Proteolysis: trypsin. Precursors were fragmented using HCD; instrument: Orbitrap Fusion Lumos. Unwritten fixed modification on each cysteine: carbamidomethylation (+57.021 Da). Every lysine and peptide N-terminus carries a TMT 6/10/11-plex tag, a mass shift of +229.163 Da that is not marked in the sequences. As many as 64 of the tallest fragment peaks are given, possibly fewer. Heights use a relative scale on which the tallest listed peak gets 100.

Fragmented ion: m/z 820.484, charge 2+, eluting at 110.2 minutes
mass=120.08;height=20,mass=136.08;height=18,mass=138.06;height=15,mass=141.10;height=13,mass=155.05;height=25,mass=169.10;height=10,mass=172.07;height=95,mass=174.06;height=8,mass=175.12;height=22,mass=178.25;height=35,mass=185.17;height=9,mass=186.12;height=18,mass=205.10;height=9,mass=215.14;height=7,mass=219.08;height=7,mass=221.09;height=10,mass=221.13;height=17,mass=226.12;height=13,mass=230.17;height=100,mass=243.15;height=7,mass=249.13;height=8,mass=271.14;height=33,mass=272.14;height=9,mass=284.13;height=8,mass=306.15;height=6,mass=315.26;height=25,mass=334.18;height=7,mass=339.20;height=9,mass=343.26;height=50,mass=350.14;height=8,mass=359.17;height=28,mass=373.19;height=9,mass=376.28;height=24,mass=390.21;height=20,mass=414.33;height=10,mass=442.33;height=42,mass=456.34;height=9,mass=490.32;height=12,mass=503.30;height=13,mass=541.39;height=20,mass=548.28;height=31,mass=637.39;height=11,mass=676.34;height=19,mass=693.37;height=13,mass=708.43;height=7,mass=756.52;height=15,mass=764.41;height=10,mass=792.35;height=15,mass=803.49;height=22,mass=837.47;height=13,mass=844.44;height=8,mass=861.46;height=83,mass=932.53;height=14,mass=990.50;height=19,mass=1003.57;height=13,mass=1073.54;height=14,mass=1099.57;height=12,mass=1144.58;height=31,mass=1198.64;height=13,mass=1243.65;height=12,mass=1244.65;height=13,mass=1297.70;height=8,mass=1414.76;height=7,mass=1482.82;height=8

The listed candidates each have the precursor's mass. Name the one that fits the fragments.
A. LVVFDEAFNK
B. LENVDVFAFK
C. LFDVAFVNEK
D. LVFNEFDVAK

Choose A, LVVFDEAFNK. Matched b and y ions by option: 14 for A, 3 for B, 4 for C and 5 for D.

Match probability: 99%
Labelled peaks:
immonium F 120.08
intact tag 230.17
a1 315.26
b1 343.26
y1 376.28
a2 414.33
b2 442.33
y2 490.32
b3 541.39
y3 637.39
y4 708.43
b5 803.49
y5 837.47
b6 932.53
b7 1003.57
y7 1099.57
y8 1198.64
y9 1297.70